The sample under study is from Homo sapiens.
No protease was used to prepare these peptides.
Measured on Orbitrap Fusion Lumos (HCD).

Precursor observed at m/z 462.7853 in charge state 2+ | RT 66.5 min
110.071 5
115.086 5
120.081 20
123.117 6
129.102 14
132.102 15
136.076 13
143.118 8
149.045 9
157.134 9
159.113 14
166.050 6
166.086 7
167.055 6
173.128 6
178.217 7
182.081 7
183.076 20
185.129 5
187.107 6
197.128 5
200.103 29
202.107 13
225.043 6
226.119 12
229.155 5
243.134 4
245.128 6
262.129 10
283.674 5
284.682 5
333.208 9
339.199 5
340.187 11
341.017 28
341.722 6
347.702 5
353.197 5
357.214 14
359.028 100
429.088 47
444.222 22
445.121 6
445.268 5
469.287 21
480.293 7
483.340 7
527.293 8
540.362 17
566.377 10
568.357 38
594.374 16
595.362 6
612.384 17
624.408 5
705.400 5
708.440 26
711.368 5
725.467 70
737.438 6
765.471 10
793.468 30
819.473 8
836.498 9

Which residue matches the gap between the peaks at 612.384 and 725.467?
The gap amounts to 113.083; the matching residue is leucine or isoleucine (L/I) at residue mass 113.084.

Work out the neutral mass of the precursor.
The m/z less the proton mass (1.00728), all multiplied by 2, is 923.556 Da.

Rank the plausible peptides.
1) AQLRVPQL (prob. 99%)

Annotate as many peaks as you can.
y1 at 132.102 | y3 at 357.214 | y5 at 612.384 | y6 at 725.467 | b2 at 200.103 | b4 at 469.287 | b5 at 568.357 | b5^2 at 284.682 | b6^2 at 333.208 | b7 at 793.468 | y2-NH3 at 243.134 | y3-NH3 at 340.187 | y5-NH3 at 595.362 | y6-NH3 at 708.440 | y7-NH3 at 836.498 | b2-NH3 at 183.076 | a5 at 540.362 | a7 at 765.471

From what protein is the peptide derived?
MAP kinase-activating death domain protein (MADD, Q8WXG6), residues 1084 to 1091.